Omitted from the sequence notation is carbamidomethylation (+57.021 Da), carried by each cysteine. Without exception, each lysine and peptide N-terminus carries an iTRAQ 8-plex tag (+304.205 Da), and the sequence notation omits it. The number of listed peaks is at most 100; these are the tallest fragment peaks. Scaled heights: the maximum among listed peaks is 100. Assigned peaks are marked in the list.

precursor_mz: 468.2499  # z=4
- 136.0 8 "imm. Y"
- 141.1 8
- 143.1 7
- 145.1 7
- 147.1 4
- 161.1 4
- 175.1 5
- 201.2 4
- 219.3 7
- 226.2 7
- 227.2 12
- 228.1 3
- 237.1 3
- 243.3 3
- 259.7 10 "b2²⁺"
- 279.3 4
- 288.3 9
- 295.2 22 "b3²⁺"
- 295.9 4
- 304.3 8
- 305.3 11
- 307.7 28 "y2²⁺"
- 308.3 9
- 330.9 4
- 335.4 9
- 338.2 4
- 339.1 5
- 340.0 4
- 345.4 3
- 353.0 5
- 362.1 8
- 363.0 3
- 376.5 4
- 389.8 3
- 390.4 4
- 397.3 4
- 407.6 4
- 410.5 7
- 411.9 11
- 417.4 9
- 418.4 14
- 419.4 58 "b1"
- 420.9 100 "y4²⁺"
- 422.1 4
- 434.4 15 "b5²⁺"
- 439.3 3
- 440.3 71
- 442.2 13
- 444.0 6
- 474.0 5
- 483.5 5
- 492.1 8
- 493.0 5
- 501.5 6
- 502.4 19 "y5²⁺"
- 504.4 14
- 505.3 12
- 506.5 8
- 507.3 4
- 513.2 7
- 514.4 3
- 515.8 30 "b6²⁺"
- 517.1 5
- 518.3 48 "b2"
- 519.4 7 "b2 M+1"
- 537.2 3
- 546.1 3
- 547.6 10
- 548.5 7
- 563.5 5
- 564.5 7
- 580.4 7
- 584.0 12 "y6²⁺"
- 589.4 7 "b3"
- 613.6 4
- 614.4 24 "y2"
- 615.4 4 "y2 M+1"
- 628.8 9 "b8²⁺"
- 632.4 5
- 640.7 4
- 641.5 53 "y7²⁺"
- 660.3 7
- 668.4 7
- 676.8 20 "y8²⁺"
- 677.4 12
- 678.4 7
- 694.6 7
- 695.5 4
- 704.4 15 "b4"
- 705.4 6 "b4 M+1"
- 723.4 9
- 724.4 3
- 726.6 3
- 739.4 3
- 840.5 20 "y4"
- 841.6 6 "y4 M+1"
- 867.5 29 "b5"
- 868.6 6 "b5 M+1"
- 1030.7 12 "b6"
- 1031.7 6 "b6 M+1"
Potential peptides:
1) NVADYYPEYK (confidence 0.99)
Modified residues: only the fixed ones; Chemical formula: C73[13C]14H128N18[15N]2O25; Calculated monoisotopic mass: 1868.9770 Da; Cleavages seen: 7 of 9; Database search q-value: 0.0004; Order taken from the database: P7-E8, Y9-K10

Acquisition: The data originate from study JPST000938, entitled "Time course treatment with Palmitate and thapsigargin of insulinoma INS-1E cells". Sampled organism(s): Rattus rattus. Recorded for this sample: material: INS-1E insulinoma cells; strain: INS-1E. The proteins underwent trypsin digestion. The fragmentation method was CID, and the measurements were made on LTQ Orbitrap Velos. Low-resolution MS/MS; allow 0.5 m/z on fragment masses.